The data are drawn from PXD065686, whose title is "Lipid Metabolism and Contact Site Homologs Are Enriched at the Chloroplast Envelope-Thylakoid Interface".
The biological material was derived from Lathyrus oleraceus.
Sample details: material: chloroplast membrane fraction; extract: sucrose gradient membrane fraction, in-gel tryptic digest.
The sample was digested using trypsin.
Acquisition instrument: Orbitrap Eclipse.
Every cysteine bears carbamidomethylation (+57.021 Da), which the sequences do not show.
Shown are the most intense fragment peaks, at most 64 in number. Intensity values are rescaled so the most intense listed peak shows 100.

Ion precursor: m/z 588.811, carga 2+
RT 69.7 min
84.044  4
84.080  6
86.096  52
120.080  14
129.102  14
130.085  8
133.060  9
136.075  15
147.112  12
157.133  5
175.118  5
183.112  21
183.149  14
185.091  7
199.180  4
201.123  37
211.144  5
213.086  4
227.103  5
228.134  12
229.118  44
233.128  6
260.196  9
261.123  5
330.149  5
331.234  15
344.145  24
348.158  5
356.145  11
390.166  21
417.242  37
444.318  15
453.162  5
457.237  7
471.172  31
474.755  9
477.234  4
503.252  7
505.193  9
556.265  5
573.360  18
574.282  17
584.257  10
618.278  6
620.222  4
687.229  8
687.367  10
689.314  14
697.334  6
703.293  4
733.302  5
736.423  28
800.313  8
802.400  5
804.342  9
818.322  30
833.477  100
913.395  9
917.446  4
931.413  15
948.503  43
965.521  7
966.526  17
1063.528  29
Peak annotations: 147.112: y1+ +K; 260.196: y2+ +L; 331.234: y3+ +A; 444.318: y4+ +I; 573.360: y5+ +E; 736.423: y6+ +Y; 833.477: y7+ +P; 417.242: y7++; 948.503: y8+ +D; 474.755: y8++; 1063.528: y9+ +D; 229.118: b2+ +LD; 344.145: b3+ +D; 733.302: b6+ +PYE; 129.102: y1-H2O+; 130.085: y1-NH3+; 201.123: a2+; 185.091: DP-CO internal; 213.086: DP internal; 233.128: PY-CO internal; 261.123: PY internal; 390.166: PYE internal; 477.234: YEIA internal; 503.252: PYEI internal; 505.193: DPYE internal; 574.282: PYEIA internal; 687.367: PYEIAL internal; 84.044: immonium E-H2O; 84.080: immonium K-NH3; 86.096: immonium L/I; 136.075: immonium Y
Proposed peptides:
1. LDDPYEIALK | 99%
Chemical formula: C54H85N11O18
Bonds covered: 9 of 9
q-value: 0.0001
Order not shown by the fragments: none